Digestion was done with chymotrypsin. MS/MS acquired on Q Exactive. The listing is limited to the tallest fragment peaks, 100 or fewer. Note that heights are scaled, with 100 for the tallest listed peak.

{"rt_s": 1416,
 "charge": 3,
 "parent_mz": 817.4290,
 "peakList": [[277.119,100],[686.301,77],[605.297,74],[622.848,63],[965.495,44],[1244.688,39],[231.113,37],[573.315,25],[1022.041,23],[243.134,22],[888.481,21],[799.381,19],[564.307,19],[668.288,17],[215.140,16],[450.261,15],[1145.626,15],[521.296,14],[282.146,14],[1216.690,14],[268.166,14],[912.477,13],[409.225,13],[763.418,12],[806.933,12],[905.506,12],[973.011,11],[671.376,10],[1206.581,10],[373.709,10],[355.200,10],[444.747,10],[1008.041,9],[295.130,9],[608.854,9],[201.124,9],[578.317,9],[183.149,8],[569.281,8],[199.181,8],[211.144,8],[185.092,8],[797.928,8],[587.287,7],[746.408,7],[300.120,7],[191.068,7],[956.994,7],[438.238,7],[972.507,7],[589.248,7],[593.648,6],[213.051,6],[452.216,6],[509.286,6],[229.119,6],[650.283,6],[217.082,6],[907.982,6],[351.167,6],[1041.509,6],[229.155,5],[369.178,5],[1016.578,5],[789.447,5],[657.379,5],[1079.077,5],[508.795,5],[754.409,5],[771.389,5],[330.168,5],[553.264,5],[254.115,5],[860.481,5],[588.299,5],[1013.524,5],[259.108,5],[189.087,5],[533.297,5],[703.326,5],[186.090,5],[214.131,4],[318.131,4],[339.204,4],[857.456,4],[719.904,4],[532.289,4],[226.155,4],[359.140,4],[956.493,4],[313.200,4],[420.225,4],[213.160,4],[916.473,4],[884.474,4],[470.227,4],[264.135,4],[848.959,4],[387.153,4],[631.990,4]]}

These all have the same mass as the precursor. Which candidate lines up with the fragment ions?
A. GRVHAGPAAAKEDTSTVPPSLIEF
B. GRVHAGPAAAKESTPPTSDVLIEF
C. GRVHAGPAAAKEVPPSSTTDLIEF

C = GRVHAGPAAAKEVPPSSTTDLIEF.

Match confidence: very high
Matched peaks: [(185.092, "internal-PS"), (189.087, "internal-ST"), (201.124, "internal-EV-CO"), (214.131, "b2"), (215.140, "internal-IE-CO"), (217.082, "internal-TD"), (229.119, "internal-EV"), (243.134, "internal-IE"), (264.135, "internal-PPS-H2O"), (277.119, "y2-H2O"), (282.146, "internal-PPS"), (295.130, "y2"), (300.120, "internal-TTD-H2O"), (313.200, "b3"), (318.131, "internal-TTD"), (330.168, "internal-TDL"), (369.178, "internal-PPSS"), (373.709, "b8++"), (409.225, "b9++"), (444.747, "b10++"), (450.261, "b4"), (470.227, "internal-PPSST"), (508.795, "b11++"), (521.296, "b5"), (564.307, "b12-H2O++"), (573.315, "b12++"), (578.317, "b6"), (589.248, "internal-PSSTTD"), (622.848, "b13++"), (671.376, "b14++"), (719.904, "b15++"), (746.408, "b8"), (754.409, "b16-H2O++"), (763.418, "b16++"), (797.928, "b17-H2O++"), (806.933, "b17++"), (857.456, "b18++"), (888.481, "b10"), (907.982, "b19++"), (956.493, "b20-H2O++"), (956.994, "b20-H2O++ iso1"), (965.495, "b20++"), (1013.524, "b21-NH3++"), (1016.578, "b11"), (1022.041, "b21++"), (1145.626, "b12"), (1206.581, "y11"), (1216.690, "a13"), (1244.688, "b13")]